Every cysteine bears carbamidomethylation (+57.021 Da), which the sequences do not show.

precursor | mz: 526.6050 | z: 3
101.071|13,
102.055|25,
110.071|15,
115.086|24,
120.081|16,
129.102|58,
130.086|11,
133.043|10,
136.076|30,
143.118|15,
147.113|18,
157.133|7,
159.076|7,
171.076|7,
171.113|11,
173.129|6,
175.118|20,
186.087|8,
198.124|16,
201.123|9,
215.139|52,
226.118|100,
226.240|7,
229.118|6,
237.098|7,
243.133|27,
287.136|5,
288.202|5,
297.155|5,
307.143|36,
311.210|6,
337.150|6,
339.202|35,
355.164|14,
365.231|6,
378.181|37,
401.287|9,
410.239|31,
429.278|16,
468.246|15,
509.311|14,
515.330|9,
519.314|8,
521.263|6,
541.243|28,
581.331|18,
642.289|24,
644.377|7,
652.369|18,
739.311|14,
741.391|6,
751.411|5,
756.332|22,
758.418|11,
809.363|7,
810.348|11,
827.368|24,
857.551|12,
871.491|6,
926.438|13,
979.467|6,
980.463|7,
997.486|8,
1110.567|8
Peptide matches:
1. LEPQIAVANTYACK - very strong, 99%
Modified residues: only the fixed ones; Calculated monoisotopic mass: 1576.7919 Da; Error: +0.8 ppm
Explained peaks:
101.071 imm(Q)
102.055 imm(E)
129.102 y1-H2O
130.086 y1-NH3
133.043 imm(C(cam))
136.076 imm(Y)
143.118 AV-CO internal
147.113 y1
171.113 AV internal
186.087 AN internal
198.124 PQ-CO internal
215.139 a2
226.118 PQ internal
243.133 b2
287.136 ANT internal
307.143 y2
337.150 EPQ-H2O internal
339.202 PQI internal
355.164 EPQ internal
378.181 y3
410.239 PQIA internal
468.246 b4
509.311 PQIAV internal
541.243 y4
581.331 b5
642.289 y5
652.369 b6
739.311 y6-NH3
756.332 y6
809.363 y7-H2O
810.348 y7-NH3
827.368 y7
926.438 y8
979.467 y9-H2O
980.463 y9-NH3
997.486 y9
1110.567 y10

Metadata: Derived from Homo sapiens. Digested with trypsin. Data were collected on Orbitrap Exploris 480.